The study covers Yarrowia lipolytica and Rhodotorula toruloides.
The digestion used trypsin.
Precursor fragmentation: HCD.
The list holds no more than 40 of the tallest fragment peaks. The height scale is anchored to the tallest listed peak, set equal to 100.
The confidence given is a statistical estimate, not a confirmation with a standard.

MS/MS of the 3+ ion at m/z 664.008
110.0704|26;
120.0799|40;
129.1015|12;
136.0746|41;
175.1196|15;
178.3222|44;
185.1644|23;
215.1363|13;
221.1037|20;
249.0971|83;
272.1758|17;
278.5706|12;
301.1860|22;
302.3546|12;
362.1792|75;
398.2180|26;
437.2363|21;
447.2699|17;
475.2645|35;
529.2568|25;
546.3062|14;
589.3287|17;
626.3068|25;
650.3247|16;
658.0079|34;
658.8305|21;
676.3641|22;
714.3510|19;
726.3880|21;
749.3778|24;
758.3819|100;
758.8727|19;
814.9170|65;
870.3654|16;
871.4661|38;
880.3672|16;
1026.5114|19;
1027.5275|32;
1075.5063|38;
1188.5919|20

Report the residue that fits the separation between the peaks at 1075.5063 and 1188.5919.
The separation is 113.0856, consistent with leucine or isoleucine (L/I) at residue mass 113.0841.

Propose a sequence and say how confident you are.
[Gln->pyro-Glu]-QHLIAQQLSDFHTELAR
Estimated confidence: 0.99

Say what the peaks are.
immonium H 110.07, immonium F 120.08, y1 175.12, a2 221.10, b2 249.10, b3 362.18, y7^2 437.24, a4 447.27, b4 475.26, y9-H2O^2 529.26, b5 546.31, y5 589.33, y11-NH3^2 650.32, parent-H2O^3 658.01, y11^2 658.83, y12-NH3^2 714.35, y6 726.39, y13-H2O^2 749.38, y13^2 758.38, y14^2 814.92, y15^2 871.47, y9 1075.51, y10 1188.59

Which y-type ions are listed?
y1, y5, y6, y7, y9, y10, y11, y13, y14 and y15.

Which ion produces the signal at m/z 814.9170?
m/z 814.9170 = y14^2; the last 14 residues (IAQQLSDFHTELAR), charge 2+.